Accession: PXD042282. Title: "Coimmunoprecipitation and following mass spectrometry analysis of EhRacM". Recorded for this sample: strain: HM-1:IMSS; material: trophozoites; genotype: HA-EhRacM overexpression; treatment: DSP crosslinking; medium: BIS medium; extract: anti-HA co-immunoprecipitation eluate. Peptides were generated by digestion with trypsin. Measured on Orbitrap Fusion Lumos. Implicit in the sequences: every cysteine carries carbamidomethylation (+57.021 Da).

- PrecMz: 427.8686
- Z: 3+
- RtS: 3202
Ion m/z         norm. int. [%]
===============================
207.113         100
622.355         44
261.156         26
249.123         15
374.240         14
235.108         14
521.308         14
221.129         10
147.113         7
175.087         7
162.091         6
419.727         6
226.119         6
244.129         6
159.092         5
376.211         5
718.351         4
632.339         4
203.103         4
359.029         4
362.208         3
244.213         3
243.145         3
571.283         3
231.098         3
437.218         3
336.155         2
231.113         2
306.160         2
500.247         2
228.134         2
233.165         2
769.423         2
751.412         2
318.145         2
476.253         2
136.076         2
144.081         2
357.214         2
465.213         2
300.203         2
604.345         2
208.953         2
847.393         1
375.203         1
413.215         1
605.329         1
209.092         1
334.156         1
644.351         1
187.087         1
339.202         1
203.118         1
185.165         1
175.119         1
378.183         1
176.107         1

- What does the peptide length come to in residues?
  Number of residues: 10.

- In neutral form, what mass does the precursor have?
  The expression (m/z − 1.00728) × 3 evaluates to 1280.584 Da.

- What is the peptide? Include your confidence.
  * FWTEFASHEK	99%

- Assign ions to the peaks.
  207.113 [y3^2], 147.113 [y1], 159.092 [W immonium], 718.351 [y6], 571.283 [y5], 306.160 [a2], 500.247 [y4], 847.393 [y7], 413.215 [y3], 334.156 [b2]
Probable second peptide in the scan: SFTFINK (2+, m/z 428.73): 235.108 [b2], 261.156 [y2], 336.155 [b3], 374.240 [y3], 521.308 [y4], 622.355 [y5], 769.423 [y6]